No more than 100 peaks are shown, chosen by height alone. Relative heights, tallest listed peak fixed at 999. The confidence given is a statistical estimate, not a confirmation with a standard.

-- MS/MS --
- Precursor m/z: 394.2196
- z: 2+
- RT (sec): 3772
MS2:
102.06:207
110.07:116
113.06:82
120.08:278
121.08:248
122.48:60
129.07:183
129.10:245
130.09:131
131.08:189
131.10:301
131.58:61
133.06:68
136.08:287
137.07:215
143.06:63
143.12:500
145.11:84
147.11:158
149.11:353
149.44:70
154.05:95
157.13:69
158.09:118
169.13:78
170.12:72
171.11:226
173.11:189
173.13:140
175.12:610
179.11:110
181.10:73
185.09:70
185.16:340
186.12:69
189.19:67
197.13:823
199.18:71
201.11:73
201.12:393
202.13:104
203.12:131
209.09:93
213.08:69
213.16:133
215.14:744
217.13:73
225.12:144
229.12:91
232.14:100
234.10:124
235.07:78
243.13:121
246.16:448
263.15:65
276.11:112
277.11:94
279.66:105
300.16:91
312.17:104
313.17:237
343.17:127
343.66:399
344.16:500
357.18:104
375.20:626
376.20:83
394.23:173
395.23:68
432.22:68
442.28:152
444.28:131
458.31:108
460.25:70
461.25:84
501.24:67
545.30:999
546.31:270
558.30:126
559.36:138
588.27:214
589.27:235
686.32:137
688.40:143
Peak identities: a1 at 102.06, y1-NH3 at 158.09, y1 at 175.12, a2 at 215.14, b2-H2O at 225.12, b2 at 243.13, y2 at 246.16, b3 at 300.16, y3-H2O at 357.18, y3 at 375.20, y3 isotope at 376.20, y5 at 545.30, y5 isotope at 546.31
Best hit: EIGLEAR
Estimated probability: 0.80
Runners-up: none in contention
Measured neutral mass: 786.425 Da

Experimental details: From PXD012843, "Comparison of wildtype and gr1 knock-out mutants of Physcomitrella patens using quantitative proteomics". Species: Physcomitrium patens. Conditions of this sample: material: protonema; treatment: high light; time: 1 h; mixed genotypes: wild type background (plastid roGFP2 sensor line) and gr1 knockout. Cleavage enzyme: trypsin. How were the spectra acquired? On Q Exactive, using HCD.